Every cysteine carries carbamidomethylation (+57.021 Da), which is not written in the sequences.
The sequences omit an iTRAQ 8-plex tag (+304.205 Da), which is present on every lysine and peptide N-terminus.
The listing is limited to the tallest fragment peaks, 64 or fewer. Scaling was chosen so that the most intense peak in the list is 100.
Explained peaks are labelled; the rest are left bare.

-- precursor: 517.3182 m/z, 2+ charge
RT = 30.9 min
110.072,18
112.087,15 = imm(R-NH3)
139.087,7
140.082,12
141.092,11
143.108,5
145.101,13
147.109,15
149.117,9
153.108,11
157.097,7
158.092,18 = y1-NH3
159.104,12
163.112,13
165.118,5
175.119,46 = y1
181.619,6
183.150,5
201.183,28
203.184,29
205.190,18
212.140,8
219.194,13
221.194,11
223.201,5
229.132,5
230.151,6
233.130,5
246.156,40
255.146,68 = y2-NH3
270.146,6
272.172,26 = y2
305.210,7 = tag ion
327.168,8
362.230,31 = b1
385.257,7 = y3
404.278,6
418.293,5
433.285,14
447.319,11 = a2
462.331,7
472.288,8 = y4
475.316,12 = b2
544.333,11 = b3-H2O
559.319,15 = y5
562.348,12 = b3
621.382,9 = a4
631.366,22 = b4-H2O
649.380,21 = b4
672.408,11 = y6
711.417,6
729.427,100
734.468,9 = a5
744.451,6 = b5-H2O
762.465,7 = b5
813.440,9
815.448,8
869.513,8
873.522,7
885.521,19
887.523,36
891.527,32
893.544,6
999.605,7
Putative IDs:
1. GLSSIPR - 0.90
2. GISSLPR - 0.10
These differ only by I and L, which have the same mass.
Mass error: -1.5 ppm
Backbone bonds with an ion: 6 of 6
Precursor neutral mass: 1032.622 Da
Order taken from the database: none

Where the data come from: Organism(s): Capra hircus. Sample conditions: strain: Anhui white goat; material: ovary; itraq mix: prepubertal and pubertal ovaries. Peptides were generated by digestion with trypsin. Instrument = Q Exactive HF.